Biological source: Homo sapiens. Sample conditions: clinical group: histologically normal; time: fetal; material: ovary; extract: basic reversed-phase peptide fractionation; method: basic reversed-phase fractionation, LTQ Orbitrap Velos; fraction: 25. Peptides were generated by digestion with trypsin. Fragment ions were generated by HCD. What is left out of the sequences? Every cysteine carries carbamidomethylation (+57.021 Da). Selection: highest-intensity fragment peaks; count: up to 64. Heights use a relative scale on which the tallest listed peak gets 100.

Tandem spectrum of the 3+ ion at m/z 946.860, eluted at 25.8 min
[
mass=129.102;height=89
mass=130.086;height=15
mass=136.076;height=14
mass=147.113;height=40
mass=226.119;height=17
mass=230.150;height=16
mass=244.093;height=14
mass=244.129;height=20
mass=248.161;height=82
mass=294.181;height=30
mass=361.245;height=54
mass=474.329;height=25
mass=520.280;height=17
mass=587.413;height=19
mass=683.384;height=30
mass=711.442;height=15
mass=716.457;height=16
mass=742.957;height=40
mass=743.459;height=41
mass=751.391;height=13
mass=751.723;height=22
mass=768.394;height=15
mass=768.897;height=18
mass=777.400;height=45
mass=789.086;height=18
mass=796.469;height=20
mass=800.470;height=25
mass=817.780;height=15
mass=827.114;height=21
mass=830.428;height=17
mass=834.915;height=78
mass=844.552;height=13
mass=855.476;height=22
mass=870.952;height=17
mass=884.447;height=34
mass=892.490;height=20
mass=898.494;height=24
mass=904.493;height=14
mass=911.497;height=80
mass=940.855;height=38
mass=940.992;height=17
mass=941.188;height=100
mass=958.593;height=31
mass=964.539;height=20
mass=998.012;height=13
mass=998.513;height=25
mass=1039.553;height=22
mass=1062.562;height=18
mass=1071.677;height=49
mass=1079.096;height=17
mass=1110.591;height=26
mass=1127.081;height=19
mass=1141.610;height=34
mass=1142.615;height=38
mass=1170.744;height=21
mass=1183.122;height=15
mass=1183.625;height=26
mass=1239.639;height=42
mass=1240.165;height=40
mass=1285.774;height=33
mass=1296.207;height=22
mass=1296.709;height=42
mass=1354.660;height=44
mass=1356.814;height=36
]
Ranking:
1. IALRNDLDQAEDKADVLNKELLLTK (near certain)
PTMs: none; Molecular formula: C123H212N34O42; Calculated monoisotopic mass: 2837.5498 Da; Intensity explained: 77%; Bonds covered: 19 of 24; Source protein: Rab GTPase-activating protein 1-like, isoform 10 (RABGAP1L, B7ZAP0); Position in protein: 42-66; Organism: Homo sapiens; Measured neutral mass: 2837.558 Da
Ion assignments: y_1-H2O (129.102), y_1-NH3 (130.086), y_1 (147.113), y_2-H2O (230.150), internal DQ (244.093), internal DK (244.129), y_2 (248.161), y_3 (361.245), y_4 (474.329), b_9^2 (520.280), y_5 (587.413), b_6 (683.384), y_6 (716.457), y_13^2 (742.957), y_13^2+i (743.459), b_14-H2O^2 (768.394), b_14-H2O^2+i (768.897), b_14^2 (777.400), b_7 (796.469), y_14^2 (800.470), b_15^2 (834.915), y_7 (844.552), b_16^2 (884.447), b_8 (911.497), p-H2O^3 (940.855), b_17^2 (940.992), p-NH3^3 (941.188), y_8 (958.593), y_17^2 (964.539), b_18^2 (998.012), b_18^2+i (998.513), b_9 (1039.553), y_9 (1071.677), b_10 (1110.591), y_10 (1170.744), b_21^2 (1183.122), b_21^2+i (1183.625), b_11 (1239.639), y_11 (1285.774), b_23^2 (1296.207), b_23^2+i (1296.709), b_12 (1354.660), y_12 (1356.814)